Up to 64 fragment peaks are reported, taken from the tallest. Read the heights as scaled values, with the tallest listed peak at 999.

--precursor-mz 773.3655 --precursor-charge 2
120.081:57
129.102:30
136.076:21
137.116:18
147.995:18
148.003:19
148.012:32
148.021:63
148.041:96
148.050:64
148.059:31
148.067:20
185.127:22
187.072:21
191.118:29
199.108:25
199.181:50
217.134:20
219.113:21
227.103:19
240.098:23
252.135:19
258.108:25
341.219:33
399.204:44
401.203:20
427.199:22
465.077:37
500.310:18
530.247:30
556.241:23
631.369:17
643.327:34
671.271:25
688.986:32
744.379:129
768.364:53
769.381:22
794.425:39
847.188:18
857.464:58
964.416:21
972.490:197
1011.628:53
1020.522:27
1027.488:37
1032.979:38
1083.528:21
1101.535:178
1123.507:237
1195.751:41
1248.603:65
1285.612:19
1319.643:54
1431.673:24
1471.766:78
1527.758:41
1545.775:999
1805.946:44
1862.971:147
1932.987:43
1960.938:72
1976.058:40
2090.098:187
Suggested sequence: EPAFEDITLESER[Label:13C(6)15N(4)]
Confidence in the match: secure, 99%
Not ruled out: none in contention
Mods: a heavy SILAC label on R13 | Calculated monoisotopic mass: 1544.7234 Da | Explained intensity: 24% | Bond coverage: 10 of 12 | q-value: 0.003 | From protein: Pre-mRNA-processing factor 40 homolog A (PRPF40A, O75400) | Organism: Homo sapiens | Measured neutral mass: 1544.716 Da | Order not shown by the fragments: E1-P2, S11-E12
Fragment annotation: 185.127 = y1; 401.203 = y3; 530.247 = y4; 643.327 = y5; 744.379 = y6; 857.464 = y7; 972.490 = y8; 1101.535 = y9; 1248.603 = y10; 1319.643 = y11; 227.103 = b2; 1083.528 = y9-H2O; 427.199 = b4-H2O; 556.241 = b5-H2O; 671.271 = b6-H2O; 199.108 = a2; 120.081 = immonium F

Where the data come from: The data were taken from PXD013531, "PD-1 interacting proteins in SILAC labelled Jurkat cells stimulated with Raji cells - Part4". Sample source (organism): Homo sapiens. Sample details: strain: Jurkat T cells with heavy-labelled Raji B cells; material: PD-1-OST affinity-purified complexes from cell lysate; extract: Strep-Tactin affinity purification. For digestion, trypsin was used. Instrument: Orbitrap Fusion Lumos. Fragment peaks have been charge-reduced to 1+ wherever their charge could be determined.